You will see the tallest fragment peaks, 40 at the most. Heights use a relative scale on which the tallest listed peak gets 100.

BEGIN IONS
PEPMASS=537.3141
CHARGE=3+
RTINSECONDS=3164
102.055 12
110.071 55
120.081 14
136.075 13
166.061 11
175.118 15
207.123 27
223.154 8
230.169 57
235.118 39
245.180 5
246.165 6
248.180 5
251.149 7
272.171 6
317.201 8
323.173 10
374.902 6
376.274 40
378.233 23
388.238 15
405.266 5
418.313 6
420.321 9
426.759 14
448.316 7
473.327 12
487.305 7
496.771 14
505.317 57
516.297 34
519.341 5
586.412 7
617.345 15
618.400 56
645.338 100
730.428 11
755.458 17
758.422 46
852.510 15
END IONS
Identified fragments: y1 (376.274), y2 (505.317), y3 (618.400), y4 (755.458), y4^2 (378.233), y5 (852.510), y5^2 (426.759), b1 (317.201), b2 (388.238), b3 (516.297), b4 (645.338), b5 (758.422), b7^2 (496.771), y2-18 (487.305), a4 (617.345), a5 (730.428), int. PH-28 (207.123), int. HI-28 (223.154), int. PH (235.118), int. HI (251.149), imm(E) (102.055), imm(H) (110.071), intact tag (230.169)
Likeliest peptide: [+229.1629]-SAQELPHIEK[+229.1629] (0.99)
Modified residues: a TMT 6/10/11-plex tag on the N-terminus and a TMT 6/10/11-plex tag on K10 | Chemical formula: C66[13C]8H122N16[15N]2O21 | Monoisotopic mass: 1608.9241 Da | Cleavages seen: 9 of 9 | Protein match: Nuclear factor of activated T-cells, cytoplasmic 3 (Nfatc3, P97305) | Measured neutral mass: 1608.920 Da | Residues the ladder does not order: none

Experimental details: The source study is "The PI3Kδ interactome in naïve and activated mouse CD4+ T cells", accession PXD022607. Sample organism: Mus musculus. The peptides result from digestion with trypsin. Mass spectrometer Q Exactive Plus, fragmentation HCD.